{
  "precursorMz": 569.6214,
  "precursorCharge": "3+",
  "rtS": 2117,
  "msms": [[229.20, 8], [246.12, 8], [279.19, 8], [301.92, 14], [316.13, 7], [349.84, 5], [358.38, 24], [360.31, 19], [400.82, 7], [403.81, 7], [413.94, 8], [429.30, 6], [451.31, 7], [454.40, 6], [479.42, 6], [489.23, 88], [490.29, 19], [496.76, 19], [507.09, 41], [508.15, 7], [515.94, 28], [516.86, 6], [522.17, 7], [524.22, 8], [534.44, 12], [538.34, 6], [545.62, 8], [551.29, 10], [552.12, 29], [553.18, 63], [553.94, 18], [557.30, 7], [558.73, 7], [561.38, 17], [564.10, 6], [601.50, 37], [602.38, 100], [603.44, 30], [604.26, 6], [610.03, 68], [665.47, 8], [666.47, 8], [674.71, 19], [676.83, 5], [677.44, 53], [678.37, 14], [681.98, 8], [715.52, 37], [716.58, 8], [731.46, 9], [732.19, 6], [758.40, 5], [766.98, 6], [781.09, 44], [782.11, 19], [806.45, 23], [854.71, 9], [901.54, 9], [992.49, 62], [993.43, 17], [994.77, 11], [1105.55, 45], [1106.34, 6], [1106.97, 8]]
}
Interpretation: YDVEGLEGELLENVK, 99%
Modifications: none | Elemental formula: C75H119N17O28 | Calculated mass: 1705.8410 Da | Share of listed intensity explained: 71% | Backbone bonds with an ion: 9 of 14
What each peak is: 246.12 = y2, 360.31 = y3, 489.23 = y4, 602.38 = y5, 301.92 = y5^2, 715.52 = y6, 358.38 = y6^2, 901.54 = y8, 451.31 = y8^2, 515.94 = y9^2, 279.19 = b2, 677.44 = b6, 806.45 = b7, 403.81 = b7^2, 992.49 = b9, 496.76 = b9^2, 1105.55 = b10, 553.18 = b10^2, 610.03 = b11^2, 674.71 = b12^2, 731.46 = b13^2, 781.09 = b14^2, 229.20 = y2-17, 413.94 = y7-18^2, 665.47 = y12^2 or b12-18^2, 490.29 = y4 iso1, 603.44 = y5 iso1, 678.37 = b6 iso1, 716.58 = y6 iso1, 993.43 = b9 iso1

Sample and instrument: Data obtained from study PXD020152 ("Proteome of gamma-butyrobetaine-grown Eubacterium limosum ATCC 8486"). The sample derives from Eubacterium limosum. Sample conditions: strain: ATCC 8486; genome: CP019962.1; material: cells; treatment: gamma-butyrobetaine as growth substrate; dose: 50 mM; medium: defined anaerobic low salt medium. Protein digestion was performed with trypsin. Note that the instrument was Orbitrap Fusion. The fragment scans are low resolution (about ±0.5 m/z).